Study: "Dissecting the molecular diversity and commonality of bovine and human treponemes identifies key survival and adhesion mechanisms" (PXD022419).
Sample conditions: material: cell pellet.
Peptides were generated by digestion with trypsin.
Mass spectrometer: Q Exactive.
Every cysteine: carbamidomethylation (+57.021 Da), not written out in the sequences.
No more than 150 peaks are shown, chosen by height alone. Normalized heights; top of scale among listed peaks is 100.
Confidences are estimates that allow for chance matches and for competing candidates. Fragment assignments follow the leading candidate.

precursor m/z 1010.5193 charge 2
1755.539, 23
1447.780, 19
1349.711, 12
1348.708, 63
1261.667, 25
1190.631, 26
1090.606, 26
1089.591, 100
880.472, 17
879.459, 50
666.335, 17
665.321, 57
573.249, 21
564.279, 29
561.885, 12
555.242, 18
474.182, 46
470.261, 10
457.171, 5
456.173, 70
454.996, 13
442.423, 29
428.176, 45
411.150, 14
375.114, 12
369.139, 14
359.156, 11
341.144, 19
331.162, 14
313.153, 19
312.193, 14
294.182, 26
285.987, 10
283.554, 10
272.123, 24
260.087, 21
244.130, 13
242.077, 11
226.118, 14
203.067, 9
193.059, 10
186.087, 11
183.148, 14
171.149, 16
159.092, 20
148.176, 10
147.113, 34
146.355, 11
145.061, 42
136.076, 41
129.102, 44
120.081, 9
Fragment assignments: 147.113 y1; 564.279 y5; 665.321 y6; 879.459 y8; 1089.591 y10; 1190.631 y11; 1261.667 y12; 1348.708 y13; 1447.780 y14; 203.067 b2; 375.114 b4; 474.182 b5; 573.249 b6; 129.102 y1-H2O; 666.335 y13-NH3^2+; 456.173 b5-H2O; 555.242 b6-H2O; 145.061 internal GS; 242.077 internal SN[Deamidated]G-H2O; 260.087 internal SN[Deamidated]G; 272.123 internal N[Deamidated]GV; 294.182 internal TPI-H2O; 312.193 internal TPI; 359.156 internal SN[Deamidated]GV; 159.092 imm(W); 1349.711 y13 isotope
Top hit: DSN[Deamidated]GVVVSATPITITGSSWK - 95%
Mods: deamidation on N3
Chemical formula: C88H142N22O32
Error: +4.0 ppm
Backbone bonds with an ion: 12 of 19
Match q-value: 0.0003
Measured neutral mass: 2019.024 Da